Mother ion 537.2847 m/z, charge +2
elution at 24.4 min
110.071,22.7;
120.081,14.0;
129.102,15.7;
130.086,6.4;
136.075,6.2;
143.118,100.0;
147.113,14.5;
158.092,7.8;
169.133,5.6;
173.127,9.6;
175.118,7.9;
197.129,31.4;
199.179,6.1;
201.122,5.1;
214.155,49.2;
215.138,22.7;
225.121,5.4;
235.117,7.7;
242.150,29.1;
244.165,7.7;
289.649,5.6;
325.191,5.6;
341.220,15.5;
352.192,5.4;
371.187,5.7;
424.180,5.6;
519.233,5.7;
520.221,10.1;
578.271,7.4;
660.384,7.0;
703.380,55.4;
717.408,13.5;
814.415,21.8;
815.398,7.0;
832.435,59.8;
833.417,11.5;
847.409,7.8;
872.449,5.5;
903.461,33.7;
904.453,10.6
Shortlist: {"(+57.02)-LAEPSQMLK": "75%"}
Fragment ions:
129.102,y1-H2O
130.086,y1-NH3
143.118,a1
147.113,y1
214.155,a2
242.150,b2
352.192,y6^2
703.380,y6
814.415,y7-H2O
815.398,y7-NH3
903.461,y8

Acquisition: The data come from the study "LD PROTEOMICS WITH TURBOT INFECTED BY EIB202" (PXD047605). In terms of species, the sample is from Scophthalmus maximus. Sample conditions: material: liver lipid droplets; time: 48 hours post-injection; treatment: PBS injection (control). Proteolysis: trypsin. Precursors were fragmented using HCD; instrument: Q Exactive HF.